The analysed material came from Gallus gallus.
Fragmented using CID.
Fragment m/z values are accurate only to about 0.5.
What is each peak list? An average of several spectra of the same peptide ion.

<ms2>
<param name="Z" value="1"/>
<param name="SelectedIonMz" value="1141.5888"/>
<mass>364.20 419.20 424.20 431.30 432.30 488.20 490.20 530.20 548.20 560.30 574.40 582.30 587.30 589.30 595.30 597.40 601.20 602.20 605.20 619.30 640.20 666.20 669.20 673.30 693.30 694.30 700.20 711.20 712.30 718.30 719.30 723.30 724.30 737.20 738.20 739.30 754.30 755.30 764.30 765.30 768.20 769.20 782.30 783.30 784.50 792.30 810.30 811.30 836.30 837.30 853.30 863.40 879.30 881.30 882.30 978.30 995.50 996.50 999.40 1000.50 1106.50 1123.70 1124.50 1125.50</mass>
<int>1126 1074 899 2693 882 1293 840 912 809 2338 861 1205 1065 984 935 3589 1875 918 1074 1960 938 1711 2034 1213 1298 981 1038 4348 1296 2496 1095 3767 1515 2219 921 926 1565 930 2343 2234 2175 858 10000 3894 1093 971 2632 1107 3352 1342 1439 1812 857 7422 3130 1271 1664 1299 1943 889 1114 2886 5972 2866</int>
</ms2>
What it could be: {"AAYIYEAVNK": 0.99}
Modified residues: none
Formula: C53H80N12O16
Calculated monoisotopic mass: 1140.5815 Da
Intensity explained: 55%
Cleavages seen: 8 of 9
Taxon: Gallus gallus
Order taken from the database: none
Fragment assignments: y4+ = 431.30, y5+ = 560.30, y6+ = 723.30, y7+ = 836.30, y8+ = 999.40, b4+ = 419.20, b5+ = 582.30, b6+ = 711.20, b7+ = 782.30, b8+ = 881.30, b9+ = 995.50, b6-H2O+ = 693.30, b7-H2O+ = 764.30, b8-H2O+ = 863.40, a7+ = 754.30, a8+ = 853.30, p-NH3+ = 1124.50, y4+ M+1 = 432.30, b6+ M+1 = 712.30, y6+ M+1 = 724.30, b7+ M+1 = 783.30, y7+ M+1 = 837.30, b8+ M+1 = 882.30, b9+ M+1 = 996.50, y8+ M+1 = 1000.50